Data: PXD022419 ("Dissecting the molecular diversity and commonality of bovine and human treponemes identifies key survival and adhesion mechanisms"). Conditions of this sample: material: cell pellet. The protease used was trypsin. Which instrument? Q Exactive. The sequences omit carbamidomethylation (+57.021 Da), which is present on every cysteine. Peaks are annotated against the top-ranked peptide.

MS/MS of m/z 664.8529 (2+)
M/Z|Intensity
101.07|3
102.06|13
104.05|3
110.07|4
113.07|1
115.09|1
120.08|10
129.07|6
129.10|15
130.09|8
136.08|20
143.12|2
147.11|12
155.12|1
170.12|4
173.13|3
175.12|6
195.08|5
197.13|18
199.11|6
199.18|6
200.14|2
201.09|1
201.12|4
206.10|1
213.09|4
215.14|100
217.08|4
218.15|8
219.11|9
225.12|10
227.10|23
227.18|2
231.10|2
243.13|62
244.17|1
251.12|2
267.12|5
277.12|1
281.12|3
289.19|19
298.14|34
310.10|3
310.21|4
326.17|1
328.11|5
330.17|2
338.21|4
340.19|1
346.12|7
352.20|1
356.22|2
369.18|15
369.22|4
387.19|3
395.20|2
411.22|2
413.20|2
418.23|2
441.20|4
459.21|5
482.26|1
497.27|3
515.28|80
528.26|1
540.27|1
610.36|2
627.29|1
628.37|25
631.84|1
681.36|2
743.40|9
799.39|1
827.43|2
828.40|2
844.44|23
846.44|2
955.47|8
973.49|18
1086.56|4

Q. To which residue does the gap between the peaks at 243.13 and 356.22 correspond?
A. Delta = 113.09; match: leucine or isoleucine (L/I) (residue mass 113.08).

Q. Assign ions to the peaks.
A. 147.11 -> y1+ | 218.15 -> y2+ | 289.19 -> y3+ | 418.23 -> y4+ | 515.28 -> y5+ | 628.37 -> y6+ | 743.40 -> y7+ | 844.44 -> y8+ | 973.49 -> y9+ | 1086.56 -> y10+ | 243.13 -> b2+ | 356.22 -> b3+ | 129.10 -> y1-H2O+ | 130.09 -> y1-NH3+ | 200.14 -> y2-H2O+ | 201.12 -> y2-NH3+ | 497.27 -> y5-H2O+ | 610.36 -> y6-H2O+ | 225.12 -> b2-H2O+ | 338.21 -> b3-H2O+ | 102.06 -> a1+ | 215.14 -> a2+ | 199.11 -> internal PE-CO | 199.18 -> internal LI-CO | 201.09 -> internal EA | 213.09 -> internal ET-H2O | 217.08 -> internal TD | 227.10 -> internal PE | 227.18 -> internal LI | 231.10 -> internal ET | 298.14 -> internal PEA | 326.17 -> internal DLP | 328.11 -> internal ETD-H2O | 330.17 -> internal TDL | 340.19 -> internal LPE | 346.12 -> internal ETD | 369.18 -> internal PEAA | 411.22 -> internal LPEA | 459.21 -> internal IETD

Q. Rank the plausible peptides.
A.
1. ELIETDLPEAAK [secure]